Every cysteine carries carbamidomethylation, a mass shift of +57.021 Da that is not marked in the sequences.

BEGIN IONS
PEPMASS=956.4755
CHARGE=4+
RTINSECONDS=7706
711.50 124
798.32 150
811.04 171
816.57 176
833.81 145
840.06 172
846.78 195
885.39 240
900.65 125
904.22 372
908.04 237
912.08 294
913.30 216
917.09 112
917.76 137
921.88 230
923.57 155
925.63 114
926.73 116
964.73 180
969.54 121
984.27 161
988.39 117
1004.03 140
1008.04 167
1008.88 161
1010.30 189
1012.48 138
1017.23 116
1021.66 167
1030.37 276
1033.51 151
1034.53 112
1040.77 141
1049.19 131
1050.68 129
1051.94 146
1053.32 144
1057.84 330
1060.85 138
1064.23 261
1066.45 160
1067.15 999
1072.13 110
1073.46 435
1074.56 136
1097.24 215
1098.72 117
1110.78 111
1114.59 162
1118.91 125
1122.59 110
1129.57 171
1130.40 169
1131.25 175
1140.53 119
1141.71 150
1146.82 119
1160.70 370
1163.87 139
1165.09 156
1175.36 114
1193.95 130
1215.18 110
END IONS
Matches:
1. DAFSALIQNLYASPAEPGTAPLGTYPHPCVHLTVNT (0.90)
Formula: C172H260N44O53S; Matched intensity: 10%; Bond coverage: 5 of 35; Organism: Schizosaccharomyces pombe; Residues the ladder does not order: D1-L10, Y11-S13, P14-A15, E16-G18, T19-L22, G23-T36
Peak labels:
y(21)^2 1131.25
y(23)^2 1215.18
b(10) 1073.46
b(18)^2 923.57
b(22)^2 1114.59
b(10) iso1 1074.56

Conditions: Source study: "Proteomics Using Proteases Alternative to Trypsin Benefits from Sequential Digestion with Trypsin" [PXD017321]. The sample originates from Schizosaccharomyces pombe OY26. The sample: strain: oy26; material: whole cell lysate; extract: in-gel digest with AspN. enzyme=Asp-N. Mass spectrometer LTQ Orbitrap Elite, fragmentation CID. MS2 resolution: low (0.5 m/z tolerance).